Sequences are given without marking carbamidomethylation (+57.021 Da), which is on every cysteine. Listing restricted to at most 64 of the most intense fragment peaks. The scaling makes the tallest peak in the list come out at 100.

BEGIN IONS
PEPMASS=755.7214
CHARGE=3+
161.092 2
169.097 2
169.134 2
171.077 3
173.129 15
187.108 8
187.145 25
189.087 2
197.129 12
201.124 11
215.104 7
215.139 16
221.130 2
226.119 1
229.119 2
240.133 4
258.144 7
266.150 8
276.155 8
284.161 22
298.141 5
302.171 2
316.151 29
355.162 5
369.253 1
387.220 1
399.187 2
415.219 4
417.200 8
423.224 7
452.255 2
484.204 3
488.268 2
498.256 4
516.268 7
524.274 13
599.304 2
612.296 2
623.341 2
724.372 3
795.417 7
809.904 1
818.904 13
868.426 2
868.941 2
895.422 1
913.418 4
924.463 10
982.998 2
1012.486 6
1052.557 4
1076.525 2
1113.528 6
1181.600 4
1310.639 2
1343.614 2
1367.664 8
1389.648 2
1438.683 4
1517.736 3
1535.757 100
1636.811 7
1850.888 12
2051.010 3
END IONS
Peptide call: ITSLDVTPAGEEKEATVTFEK
Probability: 0.99
Could also be: none in contention
Chemical formula: C99H161N23O37
Calculated mass: 2264.1424 Da
Error: -0.0 ppm
Matched intensity: 85%
Bond coverage: 18 of 20
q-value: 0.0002
Protein match: RRM domain-containing protein (BJF96_g6630, A0A2J8E3J2)
Taxon: Verticillium dahliae
Precursor neutral mass: 2264.142 Da
Peak assignments: 276.16 y2, 423.22 y3, 524.27 y4, 623.34 y5, 795.42 y7, 924.46 y8, 1052.56 y9, 1181.60 y10, 1310.64 y11, 1367.66 y12, 1438.68 y13, 1535.76 y14, 1636.81 y15, 818.90 y15^2+, 868.43 y16^2+, 1850.89 y17, 2051.01 y19, 1076.53 y20^2+, 215.14 b2, 302.17 b3, 258.14 y2-18, 1517.74 y14-18, 809.90 y15-18^2+, 197.13 b2-18, 284.16 b3-18, 187.15 a2, 161.09 TS-28 internal, 169.10 PA internal, 171.08 TS-18 internal, 173.13 SL-28 internal, 187.11 DV-28 internal, 189.09 TS internal, 201.12 SL internal, 215.10 DV internal, 226.12 PAG internal, 229.12 LD internal, 298.14 SLD-18 internal, 316.15 SLD internal, 355.16 PAGE internal, 415.22 SLDV internal, 484.20 PAGEE internal, 612.30 PAGEEK internal

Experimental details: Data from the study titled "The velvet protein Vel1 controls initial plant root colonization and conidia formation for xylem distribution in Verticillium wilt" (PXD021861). The origin of the sample is Verticillium dahliae JR2. Conditions of this sample: strain: JR2; material: mycelium; medium: potato dextrose medium; time: 72 h growth; extract: GFP-Trap affinity pull-down. The proteins had been digested by trypsin. MS used: Q Exactive HF. Fragment m/z values are singly charged equivalents where a charge could be assigned, and as recorded otherwise.